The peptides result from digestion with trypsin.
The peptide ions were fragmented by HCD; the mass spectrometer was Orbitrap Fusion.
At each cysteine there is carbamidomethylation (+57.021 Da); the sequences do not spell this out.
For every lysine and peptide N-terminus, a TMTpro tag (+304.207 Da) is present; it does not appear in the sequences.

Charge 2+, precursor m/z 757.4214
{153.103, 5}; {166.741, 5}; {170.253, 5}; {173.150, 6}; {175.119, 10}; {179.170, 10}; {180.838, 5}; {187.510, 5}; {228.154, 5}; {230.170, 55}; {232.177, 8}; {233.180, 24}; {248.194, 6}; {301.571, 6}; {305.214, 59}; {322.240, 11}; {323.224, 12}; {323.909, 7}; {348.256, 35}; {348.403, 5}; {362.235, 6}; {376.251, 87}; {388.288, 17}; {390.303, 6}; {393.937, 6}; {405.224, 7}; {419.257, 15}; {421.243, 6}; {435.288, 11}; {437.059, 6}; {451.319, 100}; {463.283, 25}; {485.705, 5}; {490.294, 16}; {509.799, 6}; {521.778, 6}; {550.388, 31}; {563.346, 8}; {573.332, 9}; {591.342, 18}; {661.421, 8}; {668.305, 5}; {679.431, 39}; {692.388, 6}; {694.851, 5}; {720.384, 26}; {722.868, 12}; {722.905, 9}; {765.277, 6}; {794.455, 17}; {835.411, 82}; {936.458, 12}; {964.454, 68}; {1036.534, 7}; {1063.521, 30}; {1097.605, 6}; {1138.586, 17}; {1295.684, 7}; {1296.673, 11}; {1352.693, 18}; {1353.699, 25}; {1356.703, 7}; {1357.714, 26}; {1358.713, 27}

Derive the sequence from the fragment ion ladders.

Given a precursor m/z of 757.4214 and a charge of 2+, the neutral mass equals 1512.828 Da.

Stepping through the y ions from the C-terminus, beginning from water plus a proton (19.018):
y1 451.319: +432.301 = K(+304.21)
y2 550.388: +99.069 = V
y3 679.431: +129.043 = E
y4 794.455: +115.024 = D
y? 1138.586: +344.131 = a stretch of undetermined residues
Subtracting the last y ion from MH+: 375.25 = A with the terminal +304.21

b ladder, starting at 1.007 for a proton, read from the N-terminus:
b1 376.251: +375.244 = A with the terminal +304.21
b2 463.283: +87.032 = S
b3 591.342: +128.059 = Q
b4 720.384: +129.042 = E
b5 835.411: +115.027 = D
b6 964.454: +129.043 = E
b7 1063.521: +99.067 = V
Subtracting water and the last b ion from MH+: 432.30 = K(+304.21)

The peptide matched here is ASQEDEVK; its mass is calculated as 1512.828 Da.

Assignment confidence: 99%
Annotated peaks: 451.32 -> y1+, 376.25 -> b1+, 835.41 -> b5+, 964.45 -> b6+, 305.21 -> intact tag, 679.43 -> y3+, 348.26 -> a1+, 550.39 -> y2+, 1063.52 -> b7+, 720.38 -> b4+, 463.28 -> b2+, 591.34 -> b3+, 794.46 -> y4+, 1138.59 -> y7+, 936.46 -> a6+, 435.29 -> a2+, 573.33 -> b3-H2O+, 563.35 -> a3+, 661.42 -> y3-H2O+, 692.39 -> a4+